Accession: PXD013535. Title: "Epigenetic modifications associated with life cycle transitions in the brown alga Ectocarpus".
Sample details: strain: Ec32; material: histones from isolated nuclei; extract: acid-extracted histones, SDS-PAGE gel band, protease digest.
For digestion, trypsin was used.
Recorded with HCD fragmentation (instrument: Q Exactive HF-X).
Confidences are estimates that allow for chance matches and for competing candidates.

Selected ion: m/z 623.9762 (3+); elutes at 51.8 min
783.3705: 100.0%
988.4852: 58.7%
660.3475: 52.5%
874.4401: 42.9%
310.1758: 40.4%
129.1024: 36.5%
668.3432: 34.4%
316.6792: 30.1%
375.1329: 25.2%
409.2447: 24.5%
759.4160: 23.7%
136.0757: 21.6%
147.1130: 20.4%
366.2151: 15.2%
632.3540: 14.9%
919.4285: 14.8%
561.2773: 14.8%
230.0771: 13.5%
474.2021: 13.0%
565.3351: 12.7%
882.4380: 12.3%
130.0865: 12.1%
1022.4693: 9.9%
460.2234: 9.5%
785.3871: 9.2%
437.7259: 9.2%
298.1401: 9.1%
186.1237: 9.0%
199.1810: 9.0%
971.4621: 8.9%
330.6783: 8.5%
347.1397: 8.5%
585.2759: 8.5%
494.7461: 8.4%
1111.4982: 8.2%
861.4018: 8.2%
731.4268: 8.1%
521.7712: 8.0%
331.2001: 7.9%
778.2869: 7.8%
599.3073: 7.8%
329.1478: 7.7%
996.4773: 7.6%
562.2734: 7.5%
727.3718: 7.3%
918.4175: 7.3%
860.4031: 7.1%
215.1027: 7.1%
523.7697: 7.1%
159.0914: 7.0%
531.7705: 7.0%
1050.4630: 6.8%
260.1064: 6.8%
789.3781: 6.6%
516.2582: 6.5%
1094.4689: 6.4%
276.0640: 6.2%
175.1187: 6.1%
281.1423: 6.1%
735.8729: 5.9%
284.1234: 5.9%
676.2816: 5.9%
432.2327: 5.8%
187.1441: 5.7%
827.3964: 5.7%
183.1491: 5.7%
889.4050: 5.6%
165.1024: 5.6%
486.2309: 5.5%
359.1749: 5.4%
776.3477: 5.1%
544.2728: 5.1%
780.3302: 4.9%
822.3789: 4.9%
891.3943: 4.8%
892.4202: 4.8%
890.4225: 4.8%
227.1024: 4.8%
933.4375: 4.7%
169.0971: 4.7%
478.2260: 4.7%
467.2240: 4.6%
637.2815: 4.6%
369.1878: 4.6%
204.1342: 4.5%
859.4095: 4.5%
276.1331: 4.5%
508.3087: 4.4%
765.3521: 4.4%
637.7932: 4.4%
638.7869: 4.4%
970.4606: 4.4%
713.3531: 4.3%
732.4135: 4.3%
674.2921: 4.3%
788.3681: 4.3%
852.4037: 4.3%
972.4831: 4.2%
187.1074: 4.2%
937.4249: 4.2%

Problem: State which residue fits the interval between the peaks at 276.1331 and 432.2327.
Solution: Difference 156.0996, in line with arginine (R) (residue mass 156.1011).

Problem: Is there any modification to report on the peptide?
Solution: Negative.

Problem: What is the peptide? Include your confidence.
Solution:
- FQREVVDNVDCGVVYK (confidence 99%)

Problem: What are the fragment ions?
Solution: y1-H2O = 129.1024, y1-NH3 = 130.0865, imm. Y = 136.0757, y1 = 147.1130, int(VD-CO) = 187.1074, int(VD) = 215.1027, int(DN) = 230.0771, int(CGV) = 260.1064, int(DCG) = 276.0640, b2 = 276.1331, b4^2 = 281.1423, y2 = 310.1758, int(VDN) = 329.1478, b5^2 = 330.6783, int(CGVV) = 359.1749, int(VDCG) = 375.1329, y3 = 409.2447, b3 = 432.2327, b7^2 = 437.7259, b8-NH3^2 = 486.2309, b8^2 = 494.7461, y4 = 508.3087, b9^2 = 544.2728, b4 = 561.2773, y5 = 565.3351, a5 = 632.3540, b5 = 660.3475, y6 = 668.3432, b6 = 759.4160, y7-H2O = 765.3521, y7 = 783.3705, y14-NH3^2 = 789.3781, b7 = 874.4401, y8 = 882.4380, b8-H2O = 970.4606, b8-NH3 = 971.4621, b8 = 988.4852, y9 = 996.4773, y10-NH3 = 1094.4689, y10 = 1111.4982

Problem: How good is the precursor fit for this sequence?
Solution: We calculate m/z 623.9770, so the error is -1.2 ppm.

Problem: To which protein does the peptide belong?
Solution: Adhesin domain-containing protein (Esi_0024_0144, D8LJ91), residues 78 to 93.